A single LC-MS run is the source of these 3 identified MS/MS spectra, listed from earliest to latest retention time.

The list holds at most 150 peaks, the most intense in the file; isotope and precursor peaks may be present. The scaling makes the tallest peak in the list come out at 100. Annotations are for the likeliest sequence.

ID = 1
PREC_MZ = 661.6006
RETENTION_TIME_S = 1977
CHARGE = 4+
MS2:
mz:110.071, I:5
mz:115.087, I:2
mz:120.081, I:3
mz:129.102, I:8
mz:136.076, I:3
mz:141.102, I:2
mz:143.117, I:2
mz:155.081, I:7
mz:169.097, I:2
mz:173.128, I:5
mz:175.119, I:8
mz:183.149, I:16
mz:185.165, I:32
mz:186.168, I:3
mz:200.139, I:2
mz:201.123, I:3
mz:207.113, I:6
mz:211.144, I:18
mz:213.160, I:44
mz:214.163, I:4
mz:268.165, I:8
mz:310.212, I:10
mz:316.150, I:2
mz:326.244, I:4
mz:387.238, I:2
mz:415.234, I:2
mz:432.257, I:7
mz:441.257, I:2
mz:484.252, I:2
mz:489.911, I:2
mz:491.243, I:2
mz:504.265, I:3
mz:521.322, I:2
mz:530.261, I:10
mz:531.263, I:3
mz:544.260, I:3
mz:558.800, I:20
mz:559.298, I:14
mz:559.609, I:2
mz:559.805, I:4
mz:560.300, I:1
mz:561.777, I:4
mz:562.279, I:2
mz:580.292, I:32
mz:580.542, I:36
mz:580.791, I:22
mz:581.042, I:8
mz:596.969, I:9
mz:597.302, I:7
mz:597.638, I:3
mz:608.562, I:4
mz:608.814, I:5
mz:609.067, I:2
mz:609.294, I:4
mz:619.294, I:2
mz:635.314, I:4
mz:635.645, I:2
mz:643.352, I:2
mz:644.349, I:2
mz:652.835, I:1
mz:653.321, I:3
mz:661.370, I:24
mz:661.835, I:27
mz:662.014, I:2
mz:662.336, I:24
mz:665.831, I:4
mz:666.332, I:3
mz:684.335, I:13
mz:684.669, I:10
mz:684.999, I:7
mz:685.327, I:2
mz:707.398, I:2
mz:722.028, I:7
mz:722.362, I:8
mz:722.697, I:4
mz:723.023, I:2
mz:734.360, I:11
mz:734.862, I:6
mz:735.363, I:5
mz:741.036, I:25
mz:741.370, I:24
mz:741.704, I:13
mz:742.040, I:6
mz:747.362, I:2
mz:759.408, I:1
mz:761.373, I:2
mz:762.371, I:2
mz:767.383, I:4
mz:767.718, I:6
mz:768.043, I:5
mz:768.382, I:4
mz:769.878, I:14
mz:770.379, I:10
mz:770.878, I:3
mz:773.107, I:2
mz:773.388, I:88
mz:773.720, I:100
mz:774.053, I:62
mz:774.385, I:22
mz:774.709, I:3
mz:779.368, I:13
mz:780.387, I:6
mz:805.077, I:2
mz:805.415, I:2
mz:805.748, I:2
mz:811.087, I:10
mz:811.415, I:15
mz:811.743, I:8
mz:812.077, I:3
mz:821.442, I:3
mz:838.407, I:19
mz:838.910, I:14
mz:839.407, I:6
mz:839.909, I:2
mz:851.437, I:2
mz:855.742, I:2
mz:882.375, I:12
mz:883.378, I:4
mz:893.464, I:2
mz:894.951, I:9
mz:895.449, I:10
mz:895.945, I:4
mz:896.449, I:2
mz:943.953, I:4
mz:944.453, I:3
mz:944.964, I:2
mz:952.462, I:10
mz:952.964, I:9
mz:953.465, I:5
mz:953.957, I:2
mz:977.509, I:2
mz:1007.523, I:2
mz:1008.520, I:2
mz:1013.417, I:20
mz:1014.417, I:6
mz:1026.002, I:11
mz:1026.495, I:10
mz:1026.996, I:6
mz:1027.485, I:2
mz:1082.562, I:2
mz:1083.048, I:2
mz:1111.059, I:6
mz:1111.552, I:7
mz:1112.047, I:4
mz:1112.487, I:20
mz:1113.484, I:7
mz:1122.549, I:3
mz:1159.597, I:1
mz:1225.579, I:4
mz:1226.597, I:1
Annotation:
| m/z | ion |
|---|---|
| 175.119 | y1 +R |
| 432.257 | y3 +KE |
| 609.294 | y10^2+ |
| 665.831 | y11^2+ +L |
| 734.360 | y12^2+ +H |
| 489.911 | y12^3+ |
| 769.878 | y13^2+ +A |
| 838.407 | y14^2+ +H |
| 894.951 | y15^2+ +I |
| 596.969 | y15^3+ |
| 952.462 | y16^2+ +D |
| 635.314 | y16^3+ |
| 1026.002 | y17^2+ +F |
| 684.335 | y17^3+ |
| 722.028 | y18^3+ +L |
| 1111.059 | y19^2+ +G |
| 741.036 | y19^3+ |
| 773.388 | y20^3+ +P |
| 580.292 | y20^4+ |
| 811.087 | y21^3+ +L |
| 608.562 | y21^4+ |
| 213.160 | b2 +LV |
| 326.244 | b3 +L |
| 415.234 | y3-17 |
| 530.261 | y4-17 |
| 761.373 | y13-17^2+ |
| 943.953 | y16-17^2+ |
| 185.165 | a2 |
| 155.081 | internal PG |
| 183.149 | internal LP-28 |
| 211.144 | internal LP |
| 268.165 | internal LPG |
| 310.212 | internal VLP |
| 110.071 | H immonium |
| 120.081 | F immonium |
| 186.168 | a2 13C |
| 214.163 | b2 13C |
| 531.263 | y4-17 13C |
| 580.542 | y20^4+ 13C |
| 580.791 | y20^4+ 13C2 |
| 581.042 | y20^4+ 13C3 |
| 597.302 | y15^3+ 13C |
| 597.638 | y15^3+ 13C2 |
| 608.814 | y21^4+ 13C |
| 609.067 | y21^4+ 13C2 |
| 635.645 | y16^3+ 13C |
| 666.332 | y11^2+ 13C |
| 684.669 | y17^3+ 13C |
| 684.999 | y17^3+ 13C2 |
| 722.362 | y18^3+ 13C |
| 722.697 | y18^3+ 13C2 |
| 734.862 | y12^2+ 13C |
| 735.363 | y12^2+ 13C2 |
| 741.370 | y19^3+ 13C |
| 741.704 | y19^3+ 13C2 |
| 742.040 | y19^3+ 13C3 |
| 770.379 | y13^2+ 13C |
| 770.878 | y13^2+ 13C2 |
| 773.720 | y20^3+ 13C |
| 774.053 | y20^3+ 13C2 |
| 774.385 | y20^3+ 13C3 |
| 811.415 | y21^3+ 13C |
| 811.743 | y21^3+ 13C2 |
| 812.077 | y21^3+ 13C3 |
| 838.910 | y14^2+ 13C |
| 839.407 | y14^2+ 13C2 |
| 839.909 | y14^2+ 13C3 |
| 895.449 | y15^2+ 13C |
| 895.945 | y15^2+ 13C2 |
| 896.449 | y15^2+ 13C3 |
| 944.453 | y16-17^2+ 13C |
| 952.964 | y16^2+ 13C |
| 953.465 | y16^2+ 13C2 |
| 1026.495 | y17^2+ 13C |
| 1026.996 | y17^2+ 13C2 |
| 1111.552 | y19^2+ 13C |
| 1112.047 | y19^2+ 13C2 |
Hits: {"LVLPGLFDIHAHLCQPGREDKER": 0.85, "LVLPGLFDLHAHLCQPGREDKER": 0.10}

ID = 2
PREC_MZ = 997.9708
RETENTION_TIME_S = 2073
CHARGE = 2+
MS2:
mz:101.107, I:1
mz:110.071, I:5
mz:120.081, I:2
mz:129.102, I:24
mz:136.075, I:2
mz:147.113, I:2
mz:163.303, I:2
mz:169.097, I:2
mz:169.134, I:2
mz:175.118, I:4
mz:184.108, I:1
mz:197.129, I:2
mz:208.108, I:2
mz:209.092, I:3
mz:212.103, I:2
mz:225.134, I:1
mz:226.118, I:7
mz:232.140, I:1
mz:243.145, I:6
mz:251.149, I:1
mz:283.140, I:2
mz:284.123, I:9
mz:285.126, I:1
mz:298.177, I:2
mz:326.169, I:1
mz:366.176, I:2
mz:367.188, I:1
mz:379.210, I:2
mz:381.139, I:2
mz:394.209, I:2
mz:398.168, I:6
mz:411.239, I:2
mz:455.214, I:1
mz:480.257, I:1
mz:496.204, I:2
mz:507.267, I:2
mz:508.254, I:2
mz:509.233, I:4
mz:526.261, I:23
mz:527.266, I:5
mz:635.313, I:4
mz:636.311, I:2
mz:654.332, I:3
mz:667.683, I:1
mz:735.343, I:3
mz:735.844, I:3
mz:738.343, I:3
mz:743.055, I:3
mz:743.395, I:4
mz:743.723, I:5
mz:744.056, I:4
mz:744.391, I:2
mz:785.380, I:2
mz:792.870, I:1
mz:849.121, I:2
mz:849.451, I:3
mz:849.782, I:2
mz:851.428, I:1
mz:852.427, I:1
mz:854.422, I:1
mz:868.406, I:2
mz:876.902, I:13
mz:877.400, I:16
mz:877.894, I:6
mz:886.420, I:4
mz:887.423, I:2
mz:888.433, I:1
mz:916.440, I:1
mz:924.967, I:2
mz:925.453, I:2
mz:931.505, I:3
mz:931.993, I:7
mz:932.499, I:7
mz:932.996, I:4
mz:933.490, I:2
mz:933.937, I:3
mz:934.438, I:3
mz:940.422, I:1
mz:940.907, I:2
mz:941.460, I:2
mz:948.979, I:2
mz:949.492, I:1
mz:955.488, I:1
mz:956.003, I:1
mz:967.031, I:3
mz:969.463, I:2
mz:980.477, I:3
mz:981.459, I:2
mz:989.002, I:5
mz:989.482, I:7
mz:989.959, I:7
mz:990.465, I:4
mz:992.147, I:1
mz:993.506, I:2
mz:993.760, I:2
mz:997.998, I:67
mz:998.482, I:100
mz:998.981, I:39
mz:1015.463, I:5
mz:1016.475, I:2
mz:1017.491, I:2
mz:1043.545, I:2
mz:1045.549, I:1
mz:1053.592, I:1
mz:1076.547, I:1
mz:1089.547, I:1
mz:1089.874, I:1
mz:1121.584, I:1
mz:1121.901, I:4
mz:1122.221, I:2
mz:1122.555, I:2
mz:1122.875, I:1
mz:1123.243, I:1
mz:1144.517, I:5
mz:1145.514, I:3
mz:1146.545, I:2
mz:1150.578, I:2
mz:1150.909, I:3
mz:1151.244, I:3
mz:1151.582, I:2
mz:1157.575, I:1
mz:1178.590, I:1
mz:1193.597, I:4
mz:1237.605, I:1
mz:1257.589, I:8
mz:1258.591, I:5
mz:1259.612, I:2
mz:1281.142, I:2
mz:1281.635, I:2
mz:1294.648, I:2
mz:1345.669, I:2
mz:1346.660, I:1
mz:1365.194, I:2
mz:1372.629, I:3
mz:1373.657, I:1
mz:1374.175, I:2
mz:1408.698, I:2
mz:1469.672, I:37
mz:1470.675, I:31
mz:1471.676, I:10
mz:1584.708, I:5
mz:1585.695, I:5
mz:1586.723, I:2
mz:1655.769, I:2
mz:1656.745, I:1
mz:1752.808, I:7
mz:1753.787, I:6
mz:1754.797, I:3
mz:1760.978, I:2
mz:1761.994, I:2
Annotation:
| m/z | ion |
|---|---|
| 175.118 | y1 +R |
| 232.140 | y2 +G |
| 379.210 | y3 +F |
| 507.267 | y4 +Q |
| 654.332 | y5 +F |
| 785.380 | y6 +M |
| 886.420 | y7 +T |
| 1015.463 | y8 +E |
| 1144.517 | y9 +E |
| 1257.589 | y10 +L |
| 1372.629 | y11 +D |
| 1469.672 | y12 +P |
| 735.343 | y12^2+ |
| 1584.708 | y13 +D |
| 792.870 | y13^2+ |
| 1655.769 | y14 +A |
| 1752.808 | y15 +P |
| 876.902 | y15^2+ |
| 933.937 | y16^2+ +N |
| 243.145 | b2 +KN |
| 411.239 | b4 +PA |
| 526.261 | b5 +D |
| 738.343 | b7 +PD |
| 851.428 | b8 +L |
| 980.477 | b9 +E |
| 868.406 | y7-18 |
| 225.134 | b2-18 |
| 226.118 | b2-17 |
| 394.209 | b4-17 |
| 508.254 | b5-18 |
| 509.233 | b5-17 |
| 101.107 | a1 |
| 169.097 | internal PA |
| 184.108 | internal NP-28 |
| 212.103 | internal NP |
| 283.140 | internal NPA |
| 284.123 | internal PAD |
| 326.169 | internal PDL |
| 398.168 | internal NPAD |
| 455.214 | internal PDLE |
| 496.204 | internal PADPD |
| 120.081 | F immonium |
| 285.126 | internal PAD 13C |
| 527.266 | b5 13C |
| 735.844 | y12^2+ 13C |
| 852.427 | b8 13C |
| 877.400 | y15^2+ 13C |
| 877.894 | y15^2+ 13C2 |
| 887.423 | y7 13C |
| 888.433 | y7 13C2 |
| 934.438 | y16^2+ 13C |
| 1145.514 | y9 13C |
| 1258.591 | y10 13C |
| 1470.675 | y12 13C |
| 1471.676 | y12 13C2 |
Hits: {"KNPADPDLEETMFQFGR": 0.99}

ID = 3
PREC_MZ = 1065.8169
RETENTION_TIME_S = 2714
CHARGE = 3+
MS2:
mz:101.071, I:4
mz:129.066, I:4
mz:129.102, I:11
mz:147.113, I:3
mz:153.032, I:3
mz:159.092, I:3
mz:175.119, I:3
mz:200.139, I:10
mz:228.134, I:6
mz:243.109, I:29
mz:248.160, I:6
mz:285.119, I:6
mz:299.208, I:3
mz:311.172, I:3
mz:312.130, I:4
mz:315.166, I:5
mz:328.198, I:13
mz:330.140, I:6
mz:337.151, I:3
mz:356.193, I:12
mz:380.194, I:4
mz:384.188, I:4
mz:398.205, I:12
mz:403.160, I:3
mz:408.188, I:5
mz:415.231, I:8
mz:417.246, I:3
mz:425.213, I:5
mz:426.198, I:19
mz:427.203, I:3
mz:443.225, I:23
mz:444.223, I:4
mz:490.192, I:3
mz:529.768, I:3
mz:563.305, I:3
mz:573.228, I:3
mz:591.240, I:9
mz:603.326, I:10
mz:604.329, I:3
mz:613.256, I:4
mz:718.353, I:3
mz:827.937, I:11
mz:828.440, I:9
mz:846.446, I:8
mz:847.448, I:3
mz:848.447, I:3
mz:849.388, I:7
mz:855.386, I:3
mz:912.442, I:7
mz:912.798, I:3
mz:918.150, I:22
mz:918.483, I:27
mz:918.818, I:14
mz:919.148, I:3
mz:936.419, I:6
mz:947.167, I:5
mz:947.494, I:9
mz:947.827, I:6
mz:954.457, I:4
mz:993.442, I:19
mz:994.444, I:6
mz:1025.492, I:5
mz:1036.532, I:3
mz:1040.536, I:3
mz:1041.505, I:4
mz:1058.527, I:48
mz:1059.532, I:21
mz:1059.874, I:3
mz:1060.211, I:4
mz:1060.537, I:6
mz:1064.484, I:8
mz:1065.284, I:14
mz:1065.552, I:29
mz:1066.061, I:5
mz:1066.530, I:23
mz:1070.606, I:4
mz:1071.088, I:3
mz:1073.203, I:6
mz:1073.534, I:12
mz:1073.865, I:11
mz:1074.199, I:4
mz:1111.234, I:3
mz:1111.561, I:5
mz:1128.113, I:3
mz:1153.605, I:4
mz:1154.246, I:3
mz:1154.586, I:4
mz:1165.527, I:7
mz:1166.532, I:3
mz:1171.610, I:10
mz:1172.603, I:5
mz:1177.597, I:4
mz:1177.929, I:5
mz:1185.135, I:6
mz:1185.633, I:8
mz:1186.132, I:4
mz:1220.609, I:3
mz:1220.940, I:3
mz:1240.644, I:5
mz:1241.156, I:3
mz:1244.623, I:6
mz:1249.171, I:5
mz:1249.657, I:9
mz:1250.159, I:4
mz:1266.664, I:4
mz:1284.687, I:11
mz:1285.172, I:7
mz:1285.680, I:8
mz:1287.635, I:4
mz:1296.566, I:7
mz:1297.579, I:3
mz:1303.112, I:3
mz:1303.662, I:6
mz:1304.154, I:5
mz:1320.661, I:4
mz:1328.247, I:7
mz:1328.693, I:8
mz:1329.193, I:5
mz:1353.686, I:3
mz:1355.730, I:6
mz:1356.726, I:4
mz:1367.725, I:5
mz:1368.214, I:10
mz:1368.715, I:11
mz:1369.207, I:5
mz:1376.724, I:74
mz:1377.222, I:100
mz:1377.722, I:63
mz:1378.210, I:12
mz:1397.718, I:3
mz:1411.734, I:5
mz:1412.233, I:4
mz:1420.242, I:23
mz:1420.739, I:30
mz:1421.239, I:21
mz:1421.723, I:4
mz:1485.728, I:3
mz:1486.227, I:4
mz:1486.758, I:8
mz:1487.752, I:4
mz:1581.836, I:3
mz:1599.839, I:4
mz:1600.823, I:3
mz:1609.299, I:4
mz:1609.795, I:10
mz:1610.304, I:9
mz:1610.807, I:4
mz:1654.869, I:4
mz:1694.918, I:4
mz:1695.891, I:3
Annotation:
| m/z | ion |
|---|---|
| 175.119 | y1 +R |
| 849.388 | y8 |
| 936.419 | y9 +S |
| 993.442 | y10 +G |
| 1165.527 | y12 +TA |
| 1296.566 | y13 +M |
| 1303.112 | y26^2+ |
| 490.192 | b4 |
| 591.240 | b5 +T |
| 328.198 | y3-17 |
| 415.231 | y4-17 |
| 573.228 | b5-18 |
| 159.092 | W immonium |
| 994.444 | y10 13C |
| 1166.532 | y12 13C |
| 1297.579 | y13 13C |
Hits: {"STWDTPGPDLESLNLSSVMTAGSGNDMSAVR": 0.90}
Probably co-isolated: GANLSPSAQNDLEVAKIMALIPDKDWNGVK/3 at m/z 1065.56, with b2 129.066, y1 147.113, b3 243.109, b4 356.193, y4 417.246, b5 443.225, y5 603.326, y6 718.353, y7 846.446, y9 1058.527, y10 1171.610, y11 1284.687, y12 1355.730

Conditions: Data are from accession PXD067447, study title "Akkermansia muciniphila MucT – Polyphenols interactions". The sample analysed here came from Akkermansia muciniphila ATCC BAA-835. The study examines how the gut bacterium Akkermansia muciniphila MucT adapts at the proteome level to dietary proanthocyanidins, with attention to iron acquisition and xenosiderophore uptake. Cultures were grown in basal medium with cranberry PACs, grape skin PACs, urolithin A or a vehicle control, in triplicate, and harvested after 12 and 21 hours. Experimental condition: strain: MucT (ATCC BAA-835); material: cells; medium: basal medium; treatment: vehicle control; time: 21 h. Proteolysis was carried out with trypsin. Which instrument and fragmentation? Orbitrap Exploris 480 and HCD.